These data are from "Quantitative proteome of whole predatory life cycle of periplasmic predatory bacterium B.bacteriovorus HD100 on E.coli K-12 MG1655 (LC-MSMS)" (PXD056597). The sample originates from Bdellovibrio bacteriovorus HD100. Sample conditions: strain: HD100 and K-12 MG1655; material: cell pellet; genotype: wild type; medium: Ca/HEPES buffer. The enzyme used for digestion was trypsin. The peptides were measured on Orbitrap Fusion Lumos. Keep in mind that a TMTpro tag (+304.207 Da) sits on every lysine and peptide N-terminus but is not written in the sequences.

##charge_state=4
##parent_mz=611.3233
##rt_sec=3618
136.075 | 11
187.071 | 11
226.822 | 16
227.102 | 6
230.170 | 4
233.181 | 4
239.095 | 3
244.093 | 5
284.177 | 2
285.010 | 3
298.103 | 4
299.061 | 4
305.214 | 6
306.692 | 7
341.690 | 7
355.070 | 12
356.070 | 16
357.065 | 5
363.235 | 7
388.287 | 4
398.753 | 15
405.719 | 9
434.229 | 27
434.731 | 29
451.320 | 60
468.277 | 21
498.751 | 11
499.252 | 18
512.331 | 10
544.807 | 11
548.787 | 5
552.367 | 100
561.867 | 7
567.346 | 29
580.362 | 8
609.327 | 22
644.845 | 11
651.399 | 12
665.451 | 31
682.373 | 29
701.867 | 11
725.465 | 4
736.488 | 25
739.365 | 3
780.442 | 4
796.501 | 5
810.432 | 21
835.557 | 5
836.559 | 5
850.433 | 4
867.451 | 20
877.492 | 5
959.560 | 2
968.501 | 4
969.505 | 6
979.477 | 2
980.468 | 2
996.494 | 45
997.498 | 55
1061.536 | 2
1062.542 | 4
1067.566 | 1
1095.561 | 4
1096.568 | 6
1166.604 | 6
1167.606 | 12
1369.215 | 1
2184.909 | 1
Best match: IGHIAYEEANYPEAEK, probability 99%
PTMs: only the fixed ones | Chemical formula: C98[13C]14H170N22[15N]4O34 | Theoretical neutral mass: 2441.2724 Da | Share of listed intensity explained: 28% | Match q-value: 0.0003 | Organism: Bdellovibrio bacteriovorus | Neutral mass: 2441.264 Da | Order not shown by the fragments: I1-H3
Peak identities: 451.320 y1; 580.362 y2; 651.399 y3; 780.442 y4; 877.492 y5; 306.692 b3^2; 725.465 b4; 363.235 b4^2; 796.501 b5; 398.753 b5^2; 959.560 b6; 544.807 b7^2; 609.327 b8^2; 644.845 b9^2; 701.867 b10^2; 996.494 b15^2; 136.075 immonium Y; 305.214 intact tag
Further peaks fit a co-eluting peptide: YVDQGEVAITK, charge 3, m/z 611.02; its peaks: 552.367 y2; 567.346 b2; 665.451 y3; 682.373 b3; 736.488 y4; 810.432 b4; 835.557 y5; 867.451 b5; 1095.561 b7; 1166.604 b8